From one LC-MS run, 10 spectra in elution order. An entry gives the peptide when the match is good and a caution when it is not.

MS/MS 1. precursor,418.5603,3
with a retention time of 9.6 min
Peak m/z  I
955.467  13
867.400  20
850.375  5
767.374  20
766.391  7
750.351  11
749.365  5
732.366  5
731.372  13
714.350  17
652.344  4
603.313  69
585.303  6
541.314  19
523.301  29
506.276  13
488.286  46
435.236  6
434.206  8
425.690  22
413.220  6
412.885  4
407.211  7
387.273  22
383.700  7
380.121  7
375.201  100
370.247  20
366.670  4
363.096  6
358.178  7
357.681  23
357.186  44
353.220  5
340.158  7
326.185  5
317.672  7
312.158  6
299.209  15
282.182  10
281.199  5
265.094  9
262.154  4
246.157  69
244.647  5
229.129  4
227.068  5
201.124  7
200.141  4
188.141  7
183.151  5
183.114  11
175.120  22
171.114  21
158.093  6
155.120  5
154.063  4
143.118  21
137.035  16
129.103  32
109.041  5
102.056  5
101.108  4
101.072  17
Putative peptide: no reliable match

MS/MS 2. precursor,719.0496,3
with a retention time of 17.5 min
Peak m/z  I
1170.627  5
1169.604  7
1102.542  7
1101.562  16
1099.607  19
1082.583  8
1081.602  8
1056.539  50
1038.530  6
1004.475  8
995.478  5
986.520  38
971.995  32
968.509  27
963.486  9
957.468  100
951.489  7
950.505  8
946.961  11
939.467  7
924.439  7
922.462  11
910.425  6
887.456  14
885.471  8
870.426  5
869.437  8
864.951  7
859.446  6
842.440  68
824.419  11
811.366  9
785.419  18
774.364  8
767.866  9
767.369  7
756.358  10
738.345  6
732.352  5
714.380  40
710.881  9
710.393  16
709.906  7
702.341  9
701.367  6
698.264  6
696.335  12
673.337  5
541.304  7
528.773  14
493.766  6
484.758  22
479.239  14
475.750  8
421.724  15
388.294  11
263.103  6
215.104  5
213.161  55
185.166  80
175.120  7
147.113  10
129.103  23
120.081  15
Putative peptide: VIVDKENSTIVDGAGD[Dehydrated]GDKIK
Chance of being right: 45%
Other contenders: VIVDKENSTIVDGAGDGD[Dehydrated]KIK 45%
Localization is not certain.
Peak labels under the best match: y1-H2O at 129.10 | y1 at 147.11 | a2 at 185.17 | b2 at 213.16 | int. VD at 215.10 | y3 at 388.29 | y9^2 at 421.72 | y10^2 at 479.24 | b9-H2O^2 at 484.76 | b9^2 at 493.77 | y11^2 at 528.77 | b10-H2O^2 at 541.30 | y7 at 714.38 | y8 at 785.42 | y9 at 842.44 | y17^2 at 864.95 | b8 at 885.47 | y18^2 at 922.46 | y10-H2O at 939.47 | y10 at 957.47 | y19-NH3^2 at 963.49 | b9-H2O at 968.51 | y19^2 at 972.00 | b9 at 986.52 | y11-H2O at 1038.53 | y11 at 1056.54 | b10-H2O at 1081.60 | b10-NH3 at 1082.58 | b10 at 1099.61

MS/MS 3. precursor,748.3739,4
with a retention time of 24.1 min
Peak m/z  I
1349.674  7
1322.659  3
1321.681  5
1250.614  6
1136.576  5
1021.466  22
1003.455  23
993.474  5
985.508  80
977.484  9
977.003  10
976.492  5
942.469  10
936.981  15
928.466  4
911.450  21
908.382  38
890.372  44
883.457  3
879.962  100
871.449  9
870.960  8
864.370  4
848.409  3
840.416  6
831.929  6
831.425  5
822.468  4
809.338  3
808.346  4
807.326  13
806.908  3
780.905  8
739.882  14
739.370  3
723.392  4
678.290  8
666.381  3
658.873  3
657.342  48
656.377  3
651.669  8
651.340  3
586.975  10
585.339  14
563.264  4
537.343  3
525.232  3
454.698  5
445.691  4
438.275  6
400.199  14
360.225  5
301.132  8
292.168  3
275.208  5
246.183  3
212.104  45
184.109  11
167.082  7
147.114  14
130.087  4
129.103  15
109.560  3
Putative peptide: YHVYDETIPNPTDENVH[Oxidation]KGVEVYKK
Chance of being right: 70%
Peak labels: y1-H2O at 129.10 | y1-NH3 at 130.09 | y1 at 147.11 | int. PN-CO at 184.11 | int. PN at 212.10 | y2 at 275.21 | int. YK at 292.17 | b2 at 301.13 | b3 at 400.20 | y3 at 438.28 | b7-H2O^2 at 445.69 | b7^2 at 454.70 | int. PNPTD at 525.23 | y4 at 537.34 | b4 at 563.26 | y15^3 at 586.98 | y17^3 at 657.34 | y11^2 at 658.87 | y5 at 666.38 | b5 at 678.29 | y12^2 at 723.39 | y13^2 at 780.91 | b6 at 807.33 | y7 at 822.47 | y14^2 at 831.43 | y14^2 isotope at 831.93 | y15-H2O^2 at 870.96 | y15-NH3^2 at 871.45 | y15^2 at 879.96 | b7-H2O at 890.37 | b7 at 908.38 | y16-NH3^2 at 928.47 | y16^2 at 936.98 | y17-H2O^2 at 976.49 | y17-NH3^2 at 977.00 | y17^2 at 985.51 | a8 at 993.47 | b8-H2O at 1003.46 | b8 at 1021.47

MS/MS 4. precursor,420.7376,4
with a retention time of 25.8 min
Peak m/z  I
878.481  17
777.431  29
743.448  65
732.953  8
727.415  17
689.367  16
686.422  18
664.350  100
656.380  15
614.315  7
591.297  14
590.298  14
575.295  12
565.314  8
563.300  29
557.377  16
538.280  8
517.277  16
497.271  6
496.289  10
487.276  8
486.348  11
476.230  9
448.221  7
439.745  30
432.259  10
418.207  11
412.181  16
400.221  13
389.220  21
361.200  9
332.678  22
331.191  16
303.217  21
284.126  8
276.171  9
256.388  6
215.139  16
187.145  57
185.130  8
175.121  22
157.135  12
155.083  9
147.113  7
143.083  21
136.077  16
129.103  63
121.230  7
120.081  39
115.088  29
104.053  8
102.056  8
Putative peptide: AAFKN[Deamidated]GVLTITMEKR
Chance of being right: 90%
Formula: C74H126N20O22S
Explained intensity: 59%
Bond coverage: 10 of 14
Peak labels: immonium E at 102.06 | immonium M at 104.05 | a2 at 115.09 | immonium F at 120.08 | b2 at 143.08 | y1 at 175.12 | int. LT-CO at 187.15 | int. LT at 215.14 | int. FK at 276.17 | y2 at 303.22 | y8^3 at 331.19 | y5^2 at 332.68 | y6^2 at 389.22 | int. KN[Deamidated]GV at 400.22 | y3 at 432.26 | y7^2 at 439.75 | int. FKN[Deamidated]G at 448.22 | y8-H2O^2 at 487.28 | y8^2 at 496.29 | y4 at 563.30 | b6 at 590.30 | y5 at 664.35 | b7 at 689.37 | y6 at 777.43 | y7 at 878.48

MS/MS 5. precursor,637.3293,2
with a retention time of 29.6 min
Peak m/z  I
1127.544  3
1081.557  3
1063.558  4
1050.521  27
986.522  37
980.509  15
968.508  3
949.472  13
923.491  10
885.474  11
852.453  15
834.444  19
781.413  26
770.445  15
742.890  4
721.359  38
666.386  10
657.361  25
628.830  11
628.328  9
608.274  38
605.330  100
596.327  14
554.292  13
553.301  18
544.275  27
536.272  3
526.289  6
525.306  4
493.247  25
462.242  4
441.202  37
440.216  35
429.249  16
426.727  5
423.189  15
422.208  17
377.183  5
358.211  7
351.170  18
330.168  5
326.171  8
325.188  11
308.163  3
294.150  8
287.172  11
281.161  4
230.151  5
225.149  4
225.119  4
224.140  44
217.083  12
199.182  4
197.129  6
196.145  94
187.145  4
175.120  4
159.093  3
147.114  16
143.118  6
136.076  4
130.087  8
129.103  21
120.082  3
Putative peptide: unidentified

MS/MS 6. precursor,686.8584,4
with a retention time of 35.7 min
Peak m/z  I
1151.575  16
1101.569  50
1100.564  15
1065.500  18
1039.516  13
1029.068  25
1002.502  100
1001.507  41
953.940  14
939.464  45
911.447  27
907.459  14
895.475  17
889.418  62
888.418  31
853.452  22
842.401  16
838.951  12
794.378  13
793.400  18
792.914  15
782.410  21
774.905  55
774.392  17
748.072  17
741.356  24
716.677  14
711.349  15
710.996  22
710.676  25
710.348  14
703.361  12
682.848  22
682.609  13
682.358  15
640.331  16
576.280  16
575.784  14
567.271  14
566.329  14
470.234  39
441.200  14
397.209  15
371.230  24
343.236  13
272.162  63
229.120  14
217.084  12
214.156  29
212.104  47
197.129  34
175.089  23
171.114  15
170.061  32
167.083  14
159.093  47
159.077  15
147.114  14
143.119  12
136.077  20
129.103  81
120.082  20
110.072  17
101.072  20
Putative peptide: WPSDW[Oxidation]PGLLKPALDIQETDKQYK
Chance of being right: 20%
Other contenders: W[Oxidation]PSDWPGLLKPALDIQETDKQYK 10%; WPSDWP[Oxidation]GLLKPALDIQETDKQYK 5%
Localization is not certain.
Peak labels under the best match: immonium Q at 101.07 | y1-H2O at 129.10 | immonium Y at 136.08 | y1 at 147.11 | immonium W at 159.09 | int. PALD at 397.21 | y4 at 566.33 | y22^4 at 640.33 | parent-H2O^4 at 682.36 | parent-NH3^4 at 682.61 | b12^2 at 682.85 | y13^2 at 774.91 | y6 at 782.41 | y14^2 at 838.95 | b15^2 at 853.45 | y15^2 at 895.48 | y7 at 911.45 | y18^2 at 1029.07 | y8 at 1039.52

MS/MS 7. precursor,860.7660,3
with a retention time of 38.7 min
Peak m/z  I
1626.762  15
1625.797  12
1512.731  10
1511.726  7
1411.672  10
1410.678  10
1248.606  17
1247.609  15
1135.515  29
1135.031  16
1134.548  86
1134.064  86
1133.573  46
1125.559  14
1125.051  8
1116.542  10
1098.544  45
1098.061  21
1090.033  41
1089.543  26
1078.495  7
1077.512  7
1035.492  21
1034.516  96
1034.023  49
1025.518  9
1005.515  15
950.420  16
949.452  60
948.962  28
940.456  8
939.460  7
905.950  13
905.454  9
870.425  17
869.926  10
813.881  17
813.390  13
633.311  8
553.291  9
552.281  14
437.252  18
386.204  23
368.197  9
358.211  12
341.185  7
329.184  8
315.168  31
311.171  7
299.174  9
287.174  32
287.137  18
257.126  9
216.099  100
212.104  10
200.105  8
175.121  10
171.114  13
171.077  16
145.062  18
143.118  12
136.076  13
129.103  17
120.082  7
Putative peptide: SGAVAQGLSAINTYLGKND[Dehydrated]ADDYVR
Chance of being right: 40%
Other contenders: SGAVAQGLSAINTYLGKNDAD[Dehydrated]DYVR 40%
Localization is not certain.
Peak labels under the best match: immonium Y at 136.08 | b2 at 145.06 | y1 at 175.12 | b3 at 216.10 | int. AQG at 257.13 | a4 at 287.17 | int. VAQ at 299.17 | b4 at 315.17 | int. INT at 329.18 | a5 at 358.21 | b5-H2O at 368.20 | b5 at 386.20 | y3 at 437.25 | y4 at 552.28 | y14^2 at 813.39 | y15^2 at 869.93 | y15^2 isotope at 870.43 | y16^2 at 905.45 | y16^2 isotope at 905.95 | y17-NH3^2 at 940.46 | y17^2 at 948.96 | y18^2 at 1005.52 | y19-NH3^2 at 1025.52 | y19^2 at 1034.02 | y19^2 isotope at 1034.52 | y9 at 1077.51 | y20-NH3^2 at 1089.54 | y20^2 at 1098.06 | y21-NH3^2 at 1125.05 | y21-NH3^2 isotope at 1125.56 | y21^2 at 1133.57 | y10 at 1134.55 | y11 at 1247.61 | y11 isotope at 1248.61 | y12 at 1410.68 | y12 isotope at 1411.67 | y13 at 1511.73 | y13 isotope at 1512.73 | y14 at 1625.80

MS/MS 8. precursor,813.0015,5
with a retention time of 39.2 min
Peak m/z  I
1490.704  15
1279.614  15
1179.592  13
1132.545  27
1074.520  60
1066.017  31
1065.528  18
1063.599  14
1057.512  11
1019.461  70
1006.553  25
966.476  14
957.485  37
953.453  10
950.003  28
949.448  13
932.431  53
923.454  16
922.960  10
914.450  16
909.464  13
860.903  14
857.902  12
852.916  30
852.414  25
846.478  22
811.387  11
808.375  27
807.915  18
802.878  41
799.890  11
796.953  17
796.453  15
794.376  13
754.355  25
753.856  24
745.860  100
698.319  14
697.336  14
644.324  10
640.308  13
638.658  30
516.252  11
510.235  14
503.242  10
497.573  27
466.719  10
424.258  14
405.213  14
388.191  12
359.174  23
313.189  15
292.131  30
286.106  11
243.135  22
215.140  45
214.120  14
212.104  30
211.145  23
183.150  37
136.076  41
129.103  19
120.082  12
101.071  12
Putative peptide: EIYQPW[Oxidation]HTFKDNVGISTDPIVNPNFISPHNFMMR
Chance of being right: 25%
Other contenders: EIYQPWH[Oxidation]TFKDNVGISTDPIVNPNFISPHNFMMR 10%
Localization is not certain.
Peak labels under the best match: immonium Q at 101.07 | immonium F at 120.08 | immonium Y at 136.08 | int. PI-CO at 183.15 | int. PI at 211.15 | int. NP at 212.10 | int. NV at 214.12 | a2 at 215.14 | b2 at 243.14 | int. YQ at 292.13 | int. PNF at 359.17 | b3-H2O at 388.19 | int. IYQ at 405.21 | int. PIVN at 424.26 | y7^2 at 466.72 | y12^3 at 497.57 | y8^2 at 510.24 | b4-H2O at 516.25 | y16^3 at 638.66 | y10^2 at 640.31 | y11^2 at 697.34 | y5 at 698.32 | y12^2 at 745.86 | y13-NH3^2 at 794.38 | y13^2 at 802.88 | y14^2 at 852.41 | y14^2 isotope at 852.92 | b14-NH3^2 at 857.90 | b15-NH3^2 at 914.45 | b15^2 at 922.96 | b15^2 isotope at 923.45 | y7 at 932.43 | y16^2 at 957.49 | b16^2 at 966.48 | y8 at 1019.46 | y18^2 at 1065.53 | b18-NH3^2 at 1066.02 | b18^2 at 1074.52 | y9 at 1132.55 | b20^2 at 1179.59 | y10 at 1279.61 | y12 at 1490.70

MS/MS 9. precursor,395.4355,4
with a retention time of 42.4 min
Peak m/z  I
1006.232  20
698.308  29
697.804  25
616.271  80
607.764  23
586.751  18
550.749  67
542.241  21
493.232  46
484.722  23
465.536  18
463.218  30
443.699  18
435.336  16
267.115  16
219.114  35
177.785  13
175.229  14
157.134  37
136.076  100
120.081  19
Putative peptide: not identified

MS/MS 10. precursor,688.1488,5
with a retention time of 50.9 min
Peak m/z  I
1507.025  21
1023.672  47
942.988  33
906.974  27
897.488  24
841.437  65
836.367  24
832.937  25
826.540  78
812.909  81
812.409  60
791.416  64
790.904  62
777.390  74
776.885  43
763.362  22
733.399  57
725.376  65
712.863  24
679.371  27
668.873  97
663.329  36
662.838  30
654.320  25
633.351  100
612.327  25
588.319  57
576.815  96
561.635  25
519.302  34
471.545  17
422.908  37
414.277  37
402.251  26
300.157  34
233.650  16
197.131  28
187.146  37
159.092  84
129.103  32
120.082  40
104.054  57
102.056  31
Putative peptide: TIVHDLFAN[Ammonia-loss]TETVEAMTDEALDALKHGEVQR
Chance of being right: 35%
Peak labels: immonium E at 102.06 | immonium M at 104.05 | immonium F at 120.08 | a2 at 187.15 | b2-H2O at 197.13 | int. VEA at 300.16 | y3 at 402.25 | y9^2 at 519.30 | y10^2 at 576.82 | y5 at 588.32 | y11^2 at 633.35 | b12-H2O^2 at 654.32 | b12^2 at 663.33 | y12^2 at 668.87 | b6 at 679.37 | b13^2 at 712.86 | y6 at 725.38 | y13^2 at 733.40 | b14^2 at 777.39 | y14^2 at 790.90 | b15^2 at 812.91 | y15-NH3^2 at 832.94 | y15^2 at 841.44 | b8 at 897.49 | y16^2 at 906.97

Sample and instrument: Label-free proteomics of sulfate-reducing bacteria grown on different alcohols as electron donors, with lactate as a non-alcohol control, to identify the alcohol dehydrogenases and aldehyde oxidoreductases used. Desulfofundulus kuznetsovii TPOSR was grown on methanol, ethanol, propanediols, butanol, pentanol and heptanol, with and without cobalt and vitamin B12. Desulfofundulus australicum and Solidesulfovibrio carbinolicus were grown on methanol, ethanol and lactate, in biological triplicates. Proteins were digested with trypsin. Recorded with HCD fragmentation (instrument: Orbitrap Exploris 480).